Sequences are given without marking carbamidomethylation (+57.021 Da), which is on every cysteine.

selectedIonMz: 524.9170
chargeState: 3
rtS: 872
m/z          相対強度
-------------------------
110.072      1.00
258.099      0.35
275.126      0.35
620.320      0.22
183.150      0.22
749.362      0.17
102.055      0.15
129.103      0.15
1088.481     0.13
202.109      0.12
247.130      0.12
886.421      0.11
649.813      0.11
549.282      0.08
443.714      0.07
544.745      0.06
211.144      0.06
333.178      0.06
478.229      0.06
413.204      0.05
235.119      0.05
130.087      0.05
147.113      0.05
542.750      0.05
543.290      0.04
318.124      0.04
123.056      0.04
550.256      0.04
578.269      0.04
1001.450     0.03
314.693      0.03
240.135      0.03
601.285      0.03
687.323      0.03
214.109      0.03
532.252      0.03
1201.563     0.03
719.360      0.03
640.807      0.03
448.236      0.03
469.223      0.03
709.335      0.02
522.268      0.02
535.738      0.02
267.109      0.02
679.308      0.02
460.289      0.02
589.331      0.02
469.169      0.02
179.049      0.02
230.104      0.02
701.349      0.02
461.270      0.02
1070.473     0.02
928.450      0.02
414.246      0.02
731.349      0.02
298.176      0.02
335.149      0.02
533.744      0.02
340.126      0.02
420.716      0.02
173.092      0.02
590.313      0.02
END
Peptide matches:
1) HHPISDHEATLRC (0.50)
2) HHPLSDHEATLRC (0.50)
Leucine and isoleucine cannot be told apart here.
Measured neutral mass: 1571.729 Da
What each peak is for the first candidate: 179.049: y_1, 335.149: y_2, 448.236: y_3, 549.282: y_4, 620.320: y_5, 749.362: y_6, 886.421: y_7, 443.714: y_7++, 1001.450: y_8, 1088.481: y_9, 544.745: y_9++, 1201.563: y_10, 601.285: y_10++, 649.813: y_11++, 275.126: b_2, 687.323: b_6, 318.124: y_2-NH3, 532.252: y_4-NH3, 731.349: y_6-H2O, 1070.473: y_9-H2O, 535.738: y_9-H2O++, 640.807: y_11-H2O++, 709.335: y_12-H2O++, 247.130: a_2, 173.092: int. AT, 183.150: int. PI-CO, 211.144: int. PI, 235.119: int. HP, 267.109: int. HE, 298.176: int. PIS, 340.126: int. SDH, 413.204: int. PISD, 469.169: int. SDHE, 679.308: int. PISDHE, 102.055: imm. E, 110.072: imm. H

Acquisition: The sample comes from Homo sapiens. Sample conditions: strain: EBV-transformed B-lymphoblastoid cell line; material: cells; medium: RPMI with 10% fetal calf serum; extract: HLA-DQ bound peptides, anti-DQ affinity purification and acid elution; method: nano-LC C18, Q Exactive data-dependent acquisition, positive mode. The technique used to fragment the peptides was HCD.